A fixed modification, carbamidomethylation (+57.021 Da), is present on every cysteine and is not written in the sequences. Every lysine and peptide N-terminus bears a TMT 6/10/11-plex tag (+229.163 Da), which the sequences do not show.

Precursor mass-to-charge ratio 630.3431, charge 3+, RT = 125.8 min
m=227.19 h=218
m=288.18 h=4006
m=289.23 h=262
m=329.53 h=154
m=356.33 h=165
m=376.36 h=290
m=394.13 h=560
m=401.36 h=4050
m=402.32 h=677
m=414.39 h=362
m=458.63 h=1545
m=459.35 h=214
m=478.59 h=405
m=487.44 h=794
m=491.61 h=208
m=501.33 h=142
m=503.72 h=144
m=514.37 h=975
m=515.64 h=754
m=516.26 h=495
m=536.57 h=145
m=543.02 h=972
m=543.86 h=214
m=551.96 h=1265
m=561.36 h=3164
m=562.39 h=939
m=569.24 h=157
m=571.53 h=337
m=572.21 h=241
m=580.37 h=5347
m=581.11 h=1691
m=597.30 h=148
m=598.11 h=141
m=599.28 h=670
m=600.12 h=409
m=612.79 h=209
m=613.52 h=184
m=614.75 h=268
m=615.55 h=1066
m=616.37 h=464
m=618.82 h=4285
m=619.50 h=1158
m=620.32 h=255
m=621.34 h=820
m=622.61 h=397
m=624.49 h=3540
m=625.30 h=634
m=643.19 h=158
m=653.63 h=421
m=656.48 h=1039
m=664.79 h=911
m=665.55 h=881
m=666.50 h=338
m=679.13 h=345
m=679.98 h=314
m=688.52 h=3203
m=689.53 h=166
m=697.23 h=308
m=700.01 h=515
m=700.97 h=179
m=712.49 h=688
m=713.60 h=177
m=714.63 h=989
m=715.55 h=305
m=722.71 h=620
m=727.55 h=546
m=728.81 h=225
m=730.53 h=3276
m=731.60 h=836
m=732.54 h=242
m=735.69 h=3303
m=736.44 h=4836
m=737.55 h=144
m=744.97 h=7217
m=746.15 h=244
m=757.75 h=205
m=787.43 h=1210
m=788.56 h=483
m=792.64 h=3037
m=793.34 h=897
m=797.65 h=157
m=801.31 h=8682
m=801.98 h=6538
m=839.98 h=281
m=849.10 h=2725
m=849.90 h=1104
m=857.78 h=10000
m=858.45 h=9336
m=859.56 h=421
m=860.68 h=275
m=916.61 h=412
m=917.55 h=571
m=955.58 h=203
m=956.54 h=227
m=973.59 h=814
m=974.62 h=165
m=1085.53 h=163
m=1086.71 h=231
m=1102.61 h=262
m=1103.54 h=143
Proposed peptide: LAFPEENEDTLLLR [99%]
Modified residues: only the fixed ones; Formula: C82[13C]4H138N19[15N]O27; Calculated mass: 1888.0145 Da; Matched intensity: 56%; Bond coverage: 10 of 13; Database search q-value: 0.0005; Taxon: Sparus aurata
Peaks accounted for: y2 (288.18), y3 (401.36), y4 (514.37), y5 (615.55), y6 (730.53), y8 (973.59), y8(2+) (487.44), y9 (1102.61), y9(2+) (551.96), y11(2+) (664.79), b2 (414.39), b3 (561.36), b5 (787.43), b6 (916.61), b8(2+) (580.37), b10(2+) (688.52), b11(2+) (744.97), b12(2+) (801.31), b13(2+) (857.78), y6-H2O (712.49), y9-H2O(2+) (543.02), b12-H2O(2+) (792.64), b13-H2O(2+) (849.10), parent-H2O(3+) (624.49), y3 M+1 (402.32), b3 M+1 (562.39), y6-H2O M+1 (713.60), y6 M+1 (731.60), b5 M+1 (788.56), y8 M+1 (974.62), y9 M+1 (1103.54)

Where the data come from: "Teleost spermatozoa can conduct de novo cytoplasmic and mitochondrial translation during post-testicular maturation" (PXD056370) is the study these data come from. The sample derives from Sparus aurata. Proteins were digested with trypsin. The experiment used CID for fragmentation. MS2 resolution: low (0.5 m/z tolerance).